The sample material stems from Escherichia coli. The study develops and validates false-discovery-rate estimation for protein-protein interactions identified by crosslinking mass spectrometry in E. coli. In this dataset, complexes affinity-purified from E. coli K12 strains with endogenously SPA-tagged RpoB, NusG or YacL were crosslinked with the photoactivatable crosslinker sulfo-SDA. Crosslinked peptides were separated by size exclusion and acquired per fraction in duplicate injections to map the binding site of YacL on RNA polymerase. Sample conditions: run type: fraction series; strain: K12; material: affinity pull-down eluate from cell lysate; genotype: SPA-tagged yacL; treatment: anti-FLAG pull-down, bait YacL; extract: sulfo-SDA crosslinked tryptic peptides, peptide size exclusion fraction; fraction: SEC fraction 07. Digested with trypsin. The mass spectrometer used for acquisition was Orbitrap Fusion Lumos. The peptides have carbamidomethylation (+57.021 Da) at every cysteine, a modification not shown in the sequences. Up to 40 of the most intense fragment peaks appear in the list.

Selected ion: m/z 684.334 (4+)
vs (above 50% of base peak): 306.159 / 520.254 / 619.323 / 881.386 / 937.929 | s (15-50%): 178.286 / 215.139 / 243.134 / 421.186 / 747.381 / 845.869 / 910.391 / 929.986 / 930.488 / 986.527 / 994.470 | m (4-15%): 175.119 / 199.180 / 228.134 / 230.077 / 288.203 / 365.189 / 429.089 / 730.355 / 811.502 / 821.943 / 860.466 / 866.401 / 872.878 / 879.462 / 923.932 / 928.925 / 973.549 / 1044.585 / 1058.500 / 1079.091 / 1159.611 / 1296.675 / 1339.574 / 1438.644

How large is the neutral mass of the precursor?
2733.307 Da = 4 × (m/z − 1.00728).

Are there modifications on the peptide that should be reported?
The answer is no.

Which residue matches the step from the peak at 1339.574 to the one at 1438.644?
With a residue mass of 99.068, valine (V) matches the gap of 99.070.

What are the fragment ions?
y1 +R 175.119 | y2 +M 306.159 | y3 +D 421.186 | y4 +V 520.254 | y5 +V 619.323 | y6 +Q 747.381 | y7 +L 860.466 | y8 +L 973.549 | y9 +A 1044.585 | y10 +D 1159.611 | y11 +H 1296.675 | b2 +LE 243.134 | b8 910.391 | b12 1339.574 | b13 +V 1438.644 | b15(2+) +HD 845.869 | b16(2+) +A 881.386 | b17(2+) +L 937.929 | b18(2+) +L 994.470 | b19(2+) +Q 1058.500 | y6-NH3 730.355 | y6-H2O(2+) 365.189 | b16-NH3(2+) 872.878 | b17-H2O(2+) 928.925 | a2 215.139 | QV internal 228.134

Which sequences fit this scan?
LEEGHTNEVNSEVHDALLQVVDMR
How sure: 99%

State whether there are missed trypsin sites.
Missed sites: 0.

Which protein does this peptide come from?
Mechanosensitive channel MscK (mscK, P77338), residues 396 to 419.

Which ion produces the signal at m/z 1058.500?
m/z: 1058.500 | Ion: b19(2+) | Description: the first 19 residues (LEEGHTNEVNSEVHDALLQ), charge 2+